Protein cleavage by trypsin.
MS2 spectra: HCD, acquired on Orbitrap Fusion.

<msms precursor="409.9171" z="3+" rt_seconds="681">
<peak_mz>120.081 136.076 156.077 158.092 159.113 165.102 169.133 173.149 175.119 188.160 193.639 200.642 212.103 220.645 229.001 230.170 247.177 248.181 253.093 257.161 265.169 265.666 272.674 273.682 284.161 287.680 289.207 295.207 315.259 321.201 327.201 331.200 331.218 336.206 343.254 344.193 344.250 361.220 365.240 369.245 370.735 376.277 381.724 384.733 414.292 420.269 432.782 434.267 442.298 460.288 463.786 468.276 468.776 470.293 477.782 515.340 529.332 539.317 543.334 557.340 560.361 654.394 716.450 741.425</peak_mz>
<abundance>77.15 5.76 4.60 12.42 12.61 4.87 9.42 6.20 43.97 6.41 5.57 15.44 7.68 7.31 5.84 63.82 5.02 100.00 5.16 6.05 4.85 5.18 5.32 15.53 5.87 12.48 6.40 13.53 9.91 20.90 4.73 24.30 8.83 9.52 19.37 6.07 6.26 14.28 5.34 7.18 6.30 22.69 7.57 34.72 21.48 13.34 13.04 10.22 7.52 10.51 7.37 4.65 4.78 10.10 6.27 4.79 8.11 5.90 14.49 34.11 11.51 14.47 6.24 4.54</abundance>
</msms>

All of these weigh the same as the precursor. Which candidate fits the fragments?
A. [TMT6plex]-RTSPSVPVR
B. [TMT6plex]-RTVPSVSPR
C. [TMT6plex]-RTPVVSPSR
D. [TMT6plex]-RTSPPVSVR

Option D.

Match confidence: confident, 99%
Fragment matches: 158.092 -> y1-17, 175.119 -> y1, 193.639 -> b1(2+), 230.170 -> intact tag, 257.161 -> y2-17, 284.161 -> internal-PVS, 287.680 -> b3(2+), 327.201 -> b4-18(2+), 336.206 -> b4(2+), 344.193 -> y3-17, 361.220 -> y3, 384.733 -> b5(2+), 434.267 -> b6(2+), 460.288 -> y4, 468.776 -> b7-18(2+), 470.293 -> b2-17, 477.782 -> b7(2+), 557.340 -> y5, 654.394 -> y6, 741.425 -> y7